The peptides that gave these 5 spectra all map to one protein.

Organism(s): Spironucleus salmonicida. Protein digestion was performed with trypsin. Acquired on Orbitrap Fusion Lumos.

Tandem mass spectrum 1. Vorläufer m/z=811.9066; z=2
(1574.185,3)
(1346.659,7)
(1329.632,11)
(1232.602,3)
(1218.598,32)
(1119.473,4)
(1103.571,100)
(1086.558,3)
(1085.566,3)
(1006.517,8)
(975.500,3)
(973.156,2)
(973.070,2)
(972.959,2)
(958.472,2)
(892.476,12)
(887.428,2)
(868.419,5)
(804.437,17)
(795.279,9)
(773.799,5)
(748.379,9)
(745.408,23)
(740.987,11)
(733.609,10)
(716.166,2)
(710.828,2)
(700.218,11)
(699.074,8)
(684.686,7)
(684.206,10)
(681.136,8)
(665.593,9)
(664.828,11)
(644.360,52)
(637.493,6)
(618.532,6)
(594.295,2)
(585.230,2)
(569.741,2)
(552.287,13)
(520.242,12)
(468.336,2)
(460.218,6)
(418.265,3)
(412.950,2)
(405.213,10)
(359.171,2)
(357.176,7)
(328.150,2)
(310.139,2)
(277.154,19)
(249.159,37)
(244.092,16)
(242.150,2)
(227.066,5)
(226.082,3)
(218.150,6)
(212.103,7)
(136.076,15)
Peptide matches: {"YLQDPNFTPETVAK": "99%"}
Assigned peaks: 218.15 y2 | 418.27 y4 | 644.36 y6 | 745.41 y7 | 892.48 y8 | 1006.52 y9 | 1103.57 y10 | 552.29 y10++ | 1218.60 y11 | 1346.66 y12 | 277.15 b2 | 405.21 b3 | 520.24 b4 | 1085.57 y10-H2O | 1329.63 y12-NH3 | 664.83 y12-H2O++ | 249.16 a2 | 212.10 internal PN | 242.15 internal LQ | 244.09 internal QD | 310.14 internal TPE-H2O | 328.15 internal TPE | 357.18 internal LQD | 359.17 internal PNF | 460.22 internal PNFT | 136.08 imm. Y

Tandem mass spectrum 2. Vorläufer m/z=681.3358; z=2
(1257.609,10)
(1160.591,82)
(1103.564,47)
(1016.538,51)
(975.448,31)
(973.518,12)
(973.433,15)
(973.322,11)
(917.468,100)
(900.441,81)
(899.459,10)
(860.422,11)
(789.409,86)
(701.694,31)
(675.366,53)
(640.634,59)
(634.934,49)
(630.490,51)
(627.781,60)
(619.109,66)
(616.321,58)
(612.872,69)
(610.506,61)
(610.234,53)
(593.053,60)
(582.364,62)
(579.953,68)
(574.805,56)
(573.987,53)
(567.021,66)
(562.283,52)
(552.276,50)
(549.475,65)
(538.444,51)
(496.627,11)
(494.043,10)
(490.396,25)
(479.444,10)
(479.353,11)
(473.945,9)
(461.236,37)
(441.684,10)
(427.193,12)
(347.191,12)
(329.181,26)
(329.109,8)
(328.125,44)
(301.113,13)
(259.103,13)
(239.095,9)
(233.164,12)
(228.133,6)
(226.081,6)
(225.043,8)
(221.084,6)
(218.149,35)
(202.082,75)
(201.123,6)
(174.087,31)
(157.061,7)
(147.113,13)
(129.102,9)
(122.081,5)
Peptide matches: {"NSGSVQNLTNEAK": "99%"}
Assigned peaks: 147.11 y1 | 218.15 y2 | 347.19 y3 | 461.24 y4 | 562.28 y5 | 675.37 y6 | 789.41 y7 | 917.47 y8 | 1016.54 y9 | 1103.56 y10 | 1160.59 y11 | 202.08 b2 | 259.10 b3 | 129.10 y1-H2O | 201.12 y2-NH3 | 329.18 y3-H2O | 899.46 y8-H2O | 900.44 y8-NH3 | 328.13 b4-H2O | 329.11 b4-NH3 | 427.19 b5-H2O | 174.09 a2

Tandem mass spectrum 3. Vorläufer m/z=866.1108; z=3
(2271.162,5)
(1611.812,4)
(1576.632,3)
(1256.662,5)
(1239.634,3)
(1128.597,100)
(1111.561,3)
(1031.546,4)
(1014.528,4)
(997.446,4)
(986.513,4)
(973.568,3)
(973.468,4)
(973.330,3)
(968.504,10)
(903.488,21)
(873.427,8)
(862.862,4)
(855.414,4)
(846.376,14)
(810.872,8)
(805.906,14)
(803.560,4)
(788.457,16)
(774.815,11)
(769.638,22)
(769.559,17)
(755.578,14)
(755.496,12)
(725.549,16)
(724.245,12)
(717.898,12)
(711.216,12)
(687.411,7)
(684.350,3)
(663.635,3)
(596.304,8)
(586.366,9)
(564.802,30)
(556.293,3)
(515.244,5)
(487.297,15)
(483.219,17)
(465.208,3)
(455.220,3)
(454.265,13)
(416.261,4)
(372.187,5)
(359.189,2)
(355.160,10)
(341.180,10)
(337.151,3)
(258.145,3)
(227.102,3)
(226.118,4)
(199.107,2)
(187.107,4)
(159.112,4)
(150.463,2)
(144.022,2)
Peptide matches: {"SVATISGQELPEQQPQDTTVALQR": "99%"}
Assigned peaks: 416.26 y3 | 487.30 y4 | 586.37 y5 | 687.41 y6 | 788.46 y7 | 903.49 y8 | 1031.55 y9 | 1128.60 y10 | 564.80 y10++ | 1256.66 y11 | 805.91 y14++ | 187.11 b2 | 258.15 b3 | 359.19 b4 | 873.43 b9 | 986.51 b10 | 1014.53 y9-NH3 | 1111.56 y10-NH3 | 556.29 y10-NH3++ | 1239.63 y11-NH3 | 684.35 y12-NH3++ | 341.18 b4-H2O | 454.27 b5-H2O | 855.41 b9-H2O | 968.50 b10-H2O | 159.11 a2 | 199.11 internal PE-CO | 226.12 internal QP | 227.10 internal PE | 337.15 internal PEQ-H2O | 355.16 internal PEQ | 483.22 internal PEQQ

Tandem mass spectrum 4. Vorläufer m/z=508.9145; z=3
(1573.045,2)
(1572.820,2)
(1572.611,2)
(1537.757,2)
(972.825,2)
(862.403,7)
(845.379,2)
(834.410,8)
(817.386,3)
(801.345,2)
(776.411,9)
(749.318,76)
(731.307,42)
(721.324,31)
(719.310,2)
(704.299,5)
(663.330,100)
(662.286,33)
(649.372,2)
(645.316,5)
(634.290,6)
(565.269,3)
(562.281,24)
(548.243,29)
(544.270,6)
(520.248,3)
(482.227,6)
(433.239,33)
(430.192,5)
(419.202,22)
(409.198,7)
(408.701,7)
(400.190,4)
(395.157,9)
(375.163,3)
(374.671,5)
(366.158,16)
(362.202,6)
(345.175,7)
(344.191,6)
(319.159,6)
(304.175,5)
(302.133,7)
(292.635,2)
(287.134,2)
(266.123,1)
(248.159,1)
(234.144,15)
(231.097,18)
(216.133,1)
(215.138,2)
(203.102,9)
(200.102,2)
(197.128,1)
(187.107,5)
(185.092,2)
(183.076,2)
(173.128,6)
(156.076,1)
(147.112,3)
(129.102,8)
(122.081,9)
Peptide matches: {"RFDENSITEAQSK": "99%"}
Assigned peaks: 147.11 y1 | 234.14 y2 | 362.20 y3 | 433.24 y4 | 562.28 y5 | 663.33 y6 | 776.41 y7 | 304.18 b2 | 419.20 b3 | 548.24 b4 | 662.29 b5 | 749.32 b6 | 375.16 b6++ | 862.40 b7 | 482.23 b8++ | 129.10 y1-H2O | 216.13 y2-H2O | 344.19 y3-H2O | 345.18 y3-NH3 | 544.27 y5-H2O | 645.32 y6-H2O | 731.31 b6-H2O | 366.16 b6-H2O++ | 845.38 b7-NH3 | 520.25 a4 | 634.29 a5 | 721.32 a6 | 834.41 a7 | 197.13 internal IT-H2O | 200.10 internal AQ | 203.10 internal TE-CO | 215.14 internal IT | 231.10 internal TE | 287.13 internal AQS | 302.13 internal TEA | 430.19 internal TEAQ

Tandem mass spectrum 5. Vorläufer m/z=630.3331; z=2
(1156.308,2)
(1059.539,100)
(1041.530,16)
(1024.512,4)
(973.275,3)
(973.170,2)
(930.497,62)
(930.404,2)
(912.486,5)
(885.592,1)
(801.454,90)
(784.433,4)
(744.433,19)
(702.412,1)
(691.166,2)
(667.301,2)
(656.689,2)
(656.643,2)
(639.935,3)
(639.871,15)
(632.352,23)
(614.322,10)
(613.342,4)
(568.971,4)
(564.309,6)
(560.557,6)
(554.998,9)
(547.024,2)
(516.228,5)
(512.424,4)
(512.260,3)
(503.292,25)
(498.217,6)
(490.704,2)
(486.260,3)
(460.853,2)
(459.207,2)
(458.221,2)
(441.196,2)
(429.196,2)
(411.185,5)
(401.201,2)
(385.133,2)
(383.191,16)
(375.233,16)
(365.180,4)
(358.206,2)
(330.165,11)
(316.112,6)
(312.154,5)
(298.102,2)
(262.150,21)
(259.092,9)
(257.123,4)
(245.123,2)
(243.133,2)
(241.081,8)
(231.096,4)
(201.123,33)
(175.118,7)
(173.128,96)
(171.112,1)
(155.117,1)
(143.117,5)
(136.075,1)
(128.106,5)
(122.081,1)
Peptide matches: {"SIEEGIQQISR": "99%"}
Assigned peaks: 175.12 y1 | 262.15 y2 | 375.23 y3 | 503.29 y4 | 744.43 y6 | 801.45 y7 | 930.50 y8 | 1059.54 y9 | 201.12 b2 | 330.17 b3 | 459.21 b4 | 516.23 b5 | 245.12 y2-NH3 | 358.21 y3-NH3 | 486.26 y4-NH3 | 613.34 y5-H2O | 614.32 y5-NH3 | 784.43 y7-NH3 | 912.49 y8-H2O | 1041.53 y9-H2O | 312.15 b3-H2O | 441.20 b4-H2O | 498.22 b5-H2O | 173.13 a2 | 143.12 internal GI-CO | 171.11 internal GI | 231.10 internal EE-CO | 241.08 internal EE-H2O | 243.13 internal IE | 257.12 internal QQ | 259.09 internal EE | 298.10 internal EEG-H2O | 316.11 internal EEG | 429.20 internal IEEG

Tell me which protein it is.
Dynein heavy chain (SS50377_14661, V6LX80).